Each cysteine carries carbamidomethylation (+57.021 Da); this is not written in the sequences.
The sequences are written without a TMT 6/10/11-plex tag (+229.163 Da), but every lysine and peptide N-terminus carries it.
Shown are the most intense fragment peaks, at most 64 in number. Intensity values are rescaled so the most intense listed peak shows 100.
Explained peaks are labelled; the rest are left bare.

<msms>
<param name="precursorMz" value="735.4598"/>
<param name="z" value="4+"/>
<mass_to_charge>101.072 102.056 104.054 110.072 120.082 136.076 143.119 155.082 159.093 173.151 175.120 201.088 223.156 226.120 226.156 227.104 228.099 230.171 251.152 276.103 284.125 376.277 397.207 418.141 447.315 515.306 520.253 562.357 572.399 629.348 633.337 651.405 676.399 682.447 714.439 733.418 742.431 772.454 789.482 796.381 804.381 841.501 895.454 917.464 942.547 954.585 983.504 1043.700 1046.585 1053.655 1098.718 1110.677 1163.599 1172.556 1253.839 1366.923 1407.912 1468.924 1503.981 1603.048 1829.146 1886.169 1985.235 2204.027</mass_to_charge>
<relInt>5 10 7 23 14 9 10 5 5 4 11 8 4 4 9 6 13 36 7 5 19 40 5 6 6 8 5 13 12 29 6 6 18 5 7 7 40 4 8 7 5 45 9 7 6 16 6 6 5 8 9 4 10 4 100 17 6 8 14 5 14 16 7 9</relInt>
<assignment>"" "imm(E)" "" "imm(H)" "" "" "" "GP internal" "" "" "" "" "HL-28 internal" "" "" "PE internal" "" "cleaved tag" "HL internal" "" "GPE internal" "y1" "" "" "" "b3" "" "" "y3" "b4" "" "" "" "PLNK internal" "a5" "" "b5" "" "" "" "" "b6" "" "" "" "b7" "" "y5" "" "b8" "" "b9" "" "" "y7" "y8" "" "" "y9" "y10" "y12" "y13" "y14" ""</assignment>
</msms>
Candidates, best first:
1) GLDNIVIVGPEVHLPLNKPVK: firm
Elemental formula: C128[13C]12H235N30[15N]3O34 | Explained intensity: 64% | Bond coverage: 14 of 20 | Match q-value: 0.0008 | Protein match: cytochrome-c oxidase (coxM, Q0JZI0) | Location: 167-187 | Organism: Cupriavidus necator | Order not fixed by the main ion series: G1-D3, P10-E11, P15-L16, N17-K18, P19-V20

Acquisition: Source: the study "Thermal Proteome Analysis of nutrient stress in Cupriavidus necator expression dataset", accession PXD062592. In terms of species, the sample is from Cupriavidus necator H16. Conditions of this sample: strain: H16; material: cells. The peptides result from digestion with trypsin. Analysis was carried out on Q Exactive. Where isotope peaks gave a fragment's charge, it was converted to its singly charged m/z.